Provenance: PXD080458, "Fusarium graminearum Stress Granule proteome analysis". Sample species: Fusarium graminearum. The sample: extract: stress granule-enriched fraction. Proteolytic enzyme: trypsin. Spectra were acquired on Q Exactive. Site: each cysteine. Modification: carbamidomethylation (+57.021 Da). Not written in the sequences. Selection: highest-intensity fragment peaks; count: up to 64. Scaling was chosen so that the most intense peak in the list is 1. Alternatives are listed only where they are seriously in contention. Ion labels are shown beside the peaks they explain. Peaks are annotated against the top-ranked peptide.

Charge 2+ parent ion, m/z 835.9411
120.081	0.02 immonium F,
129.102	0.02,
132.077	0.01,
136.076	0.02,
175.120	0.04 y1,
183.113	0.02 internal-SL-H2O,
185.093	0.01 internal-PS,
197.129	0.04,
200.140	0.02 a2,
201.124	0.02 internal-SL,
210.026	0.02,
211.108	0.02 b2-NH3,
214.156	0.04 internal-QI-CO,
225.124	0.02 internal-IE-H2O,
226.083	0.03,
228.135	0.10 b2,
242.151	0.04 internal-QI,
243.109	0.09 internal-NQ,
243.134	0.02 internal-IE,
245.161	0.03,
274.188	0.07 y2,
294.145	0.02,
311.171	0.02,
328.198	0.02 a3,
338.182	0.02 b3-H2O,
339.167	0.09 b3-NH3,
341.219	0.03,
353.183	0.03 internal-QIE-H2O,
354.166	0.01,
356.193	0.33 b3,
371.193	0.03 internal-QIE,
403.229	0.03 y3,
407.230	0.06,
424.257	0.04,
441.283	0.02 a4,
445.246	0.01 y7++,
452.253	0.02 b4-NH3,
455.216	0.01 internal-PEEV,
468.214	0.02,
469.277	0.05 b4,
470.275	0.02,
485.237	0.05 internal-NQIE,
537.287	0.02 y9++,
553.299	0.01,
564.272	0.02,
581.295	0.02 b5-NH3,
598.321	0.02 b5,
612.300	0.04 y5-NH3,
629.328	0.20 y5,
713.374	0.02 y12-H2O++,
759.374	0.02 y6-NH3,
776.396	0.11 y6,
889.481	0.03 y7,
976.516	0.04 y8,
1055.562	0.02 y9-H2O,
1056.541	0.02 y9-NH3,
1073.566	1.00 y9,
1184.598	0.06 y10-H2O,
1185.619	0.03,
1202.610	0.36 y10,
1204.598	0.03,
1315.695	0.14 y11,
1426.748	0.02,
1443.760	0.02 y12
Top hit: LNQIEPSLFPEEVR
Confidence: confident, 99%
Not ruled out: none
Molecular formula: C75H119N19O24
Bond coverage: 11 of 13
Protein's organism: Gibberella zeae
Residues whose order the peaks leave open: L1-N2, P10-E11